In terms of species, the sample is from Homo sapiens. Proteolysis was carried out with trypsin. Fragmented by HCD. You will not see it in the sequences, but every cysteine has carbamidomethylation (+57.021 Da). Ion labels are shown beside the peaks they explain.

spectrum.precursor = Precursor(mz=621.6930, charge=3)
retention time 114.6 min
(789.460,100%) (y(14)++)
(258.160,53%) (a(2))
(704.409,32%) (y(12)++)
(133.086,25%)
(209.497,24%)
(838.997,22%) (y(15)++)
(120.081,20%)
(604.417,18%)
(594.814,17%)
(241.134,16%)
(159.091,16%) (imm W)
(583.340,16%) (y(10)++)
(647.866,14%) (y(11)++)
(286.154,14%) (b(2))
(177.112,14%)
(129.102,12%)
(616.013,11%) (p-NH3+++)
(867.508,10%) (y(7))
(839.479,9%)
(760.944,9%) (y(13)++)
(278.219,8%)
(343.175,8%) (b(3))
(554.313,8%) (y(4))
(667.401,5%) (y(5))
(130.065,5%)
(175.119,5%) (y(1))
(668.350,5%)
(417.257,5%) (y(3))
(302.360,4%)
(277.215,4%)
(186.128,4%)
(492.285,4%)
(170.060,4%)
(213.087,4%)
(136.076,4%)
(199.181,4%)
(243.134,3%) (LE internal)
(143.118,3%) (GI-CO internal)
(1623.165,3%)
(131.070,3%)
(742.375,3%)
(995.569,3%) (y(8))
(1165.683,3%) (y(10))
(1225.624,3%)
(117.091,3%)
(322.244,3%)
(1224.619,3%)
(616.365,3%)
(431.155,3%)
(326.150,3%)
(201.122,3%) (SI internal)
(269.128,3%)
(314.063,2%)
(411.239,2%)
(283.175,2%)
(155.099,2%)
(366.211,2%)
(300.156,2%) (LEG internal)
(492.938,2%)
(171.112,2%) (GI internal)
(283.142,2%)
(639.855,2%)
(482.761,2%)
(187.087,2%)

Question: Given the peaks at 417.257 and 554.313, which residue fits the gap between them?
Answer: The residue matching the gap of 137.056 is histidine (H), residue mass 137.059.

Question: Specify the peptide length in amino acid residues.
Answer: 16 residues long.

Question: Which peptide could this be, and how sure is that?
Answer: WVGILEGLQSILHKNR [0.99]